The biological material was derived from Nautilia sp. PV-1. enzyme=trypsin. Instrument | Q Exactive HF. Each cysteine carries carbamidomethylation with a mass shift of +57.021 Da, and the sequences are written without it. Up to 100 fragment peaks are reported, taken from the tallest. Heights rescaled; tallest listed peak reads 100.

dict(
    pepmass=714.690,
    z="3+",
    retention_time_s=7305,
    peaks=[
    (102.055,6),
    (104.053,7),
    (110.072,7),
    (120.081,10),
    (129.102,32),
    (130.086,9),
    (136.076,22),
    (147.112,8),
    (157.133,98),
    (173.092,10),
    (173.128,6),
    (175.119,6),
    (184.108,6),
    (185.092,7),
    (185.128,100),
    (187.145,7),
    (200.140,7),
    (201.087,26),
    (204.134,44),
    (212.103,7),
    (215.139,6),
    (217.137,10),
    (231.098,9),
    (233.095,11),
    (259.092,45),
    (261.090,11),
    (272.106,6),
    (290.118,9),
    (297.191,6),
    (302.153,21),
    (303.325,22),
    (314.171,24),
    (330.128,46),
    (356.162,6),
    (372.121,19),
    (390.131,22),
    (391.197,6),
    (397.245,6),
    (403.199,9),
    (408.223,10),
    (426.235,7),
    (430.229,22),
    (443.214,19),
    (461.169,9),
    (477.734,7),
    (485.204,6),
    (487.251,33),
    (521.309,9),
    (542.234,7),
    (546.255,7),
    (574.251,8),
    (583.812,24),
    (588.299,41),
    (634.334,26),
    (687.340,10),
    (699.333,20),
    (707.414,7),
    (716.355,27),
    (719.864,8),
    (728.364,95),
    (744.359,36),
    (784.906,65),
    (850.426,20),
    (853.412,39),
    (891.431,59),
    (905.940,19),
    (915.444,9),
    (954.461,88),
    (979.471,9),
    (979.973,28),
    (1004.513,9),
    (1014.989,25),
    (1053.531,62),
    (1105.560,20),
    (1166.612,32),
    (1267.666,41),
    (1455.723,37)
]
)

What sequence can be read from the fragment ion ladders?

Precursor record: m/z 714.690 | charge 3+ | neutral mass 2141.048 Da.

y series (read from the C-terminus; start 19.018, water plus a proton):
y1 147.112: +128.094 = K
y2 204.134: +57.022 = G
y4 430.229: +226.095 = tentatively E + P, order unknown
y5 487.251: +57.022 = G
y6 588.299: +101.048 = T
y7 716.355: +128.056 = Q
y8 853.412: +137.057 = H
y9 954.461: +101.049 = T
y10 1053.531: +99.070 = V
y11 1166.612: +113.081 = L/I
y12 1267.666: +101.054 = T
y14 1455.723: +188.057 = tentatively G + M, order unknown
Final y -> MH+: 686.33 = a stretch that the mass alone does not identify

The b series goes from the N-terminus, and its starting value is a proton (1.007):
b2 185.128: +184.121 = tentatively A + L/I, order unknown
b3 314.171: +129.043 = E
b4 443.214: +129.043 = E
b5 574.251: +131.037 = M
b6 687.340: +113.089 = L/I
b7 744.359: +57.019 = G

The complement of y 1267.666 lies 131.04 from b 744.359: M

Sequence with mass gaps: [gap 184.121]EEMLGMTLVTHQTG[gap 226.095]GK. Mass does not tell L from I, so L stands for either.

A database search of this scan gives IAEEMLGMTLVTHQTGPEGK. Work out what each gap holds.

- IA: calculated 184.121, observed 184.121
- PE: calculated 226.095, observed 226.095
Calculated mass 2141.050 Da; observed 2141.048 Da.

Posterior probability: 0.99
Peak identities: {"y1": 147.112, "y2": 204.134, "y4": 430.229, "y5": 487.251, "y6": 588.299, "y7": 716.355, "y8": 853.412, "y9": 954.461, "y9^2+": 477.734, "y10": 1053.531, "y11": 1166.612, "y11^2+": 583.812, "y12": 1267.666, "y12^2+": 634.334, "y14": 1455.723, "y14^2+": 728.364, "y15^2+": 784.906, "y16^2+": 850.426, "y18^2+": 979.471, "y19^2+": 1014.989, "b2": 185.128, "b3": 314.171, "b4": 443.214, "b5": 574.251, "b6": 687.340, "b7": 744.359, "y1-18": 129.102, "y1-17": 130.086, "y7-17": 699.333, "y17-18^2+": 905.940, "a2": 157.133, "a5": 546.255, "internal-AE-28": 173.092, "internal-TL-28": 187.145, "internal-AE": 201.087, "internal-TL": 215.139, "internal-EE-28": 231.098, "internal-MT": 233.095, "internal-EE": 259.092, "internal-EM": 261.090, "internal-GMT-18": 272.106, "internal-GMT": 290.118, "internal-MLG": 302.153, "internal-AEE": 330.128, "internal-EEM-18": 372.121, "internal-EEM": 390.131, "internal-LGMT": 403.199, "internal-AEEM": 461.169, "imm. E": 102.055, "imm. M": 104.053, "imm. H": 110.072}